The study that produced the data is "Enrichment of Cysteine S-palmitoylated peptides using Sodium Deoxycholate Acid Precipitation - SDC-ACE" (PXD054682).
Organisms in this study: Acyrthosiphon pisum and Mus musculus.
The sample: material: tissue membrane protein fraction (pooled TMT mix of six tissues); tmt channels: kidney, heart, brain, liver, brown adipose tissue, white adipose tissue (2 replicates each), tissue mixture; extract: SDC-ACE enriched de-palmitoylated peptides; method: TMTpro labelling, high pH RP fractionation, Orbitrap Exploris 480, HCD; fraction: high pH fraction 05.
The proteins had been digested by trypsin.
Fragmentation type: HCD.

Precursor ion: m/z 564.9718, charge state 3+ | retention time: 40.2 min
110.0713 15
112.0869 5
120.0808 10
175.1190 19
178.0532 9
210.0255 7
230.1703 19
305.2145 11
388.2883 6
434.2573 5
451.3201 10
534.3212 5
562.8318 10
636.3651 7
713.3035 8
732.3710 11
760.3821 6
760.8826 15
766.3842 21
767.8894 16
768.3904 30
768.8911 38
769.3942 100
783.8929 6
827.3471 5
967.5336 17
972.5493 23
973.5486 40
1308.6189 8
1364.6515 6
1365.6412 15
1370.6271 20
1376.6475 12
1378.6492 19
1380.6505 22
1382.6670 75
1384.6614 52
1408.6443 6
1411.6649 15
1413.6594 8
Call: (tmtpro)-EK(tmtpro)NGSFC(cam)SR
ID confidence: probable
Share of listed intensity explained: 11%
Cleavages seen: 6 of 8
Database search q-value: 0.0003
Protein's organism: Mus musculus
Order not fixed by the main ion series: G4-S5, C7-S8
Marked peaks: imm(R-NH3) = 112.0869; imm(F) = 120.0808; y_1 = 175.1190; tag ion = 305.2145; b_1 = 434.2573; b_5 2+ = 562.8318; b_6 2+ = 636.3651; y_6 = 713.3035; y_7 = 827.3471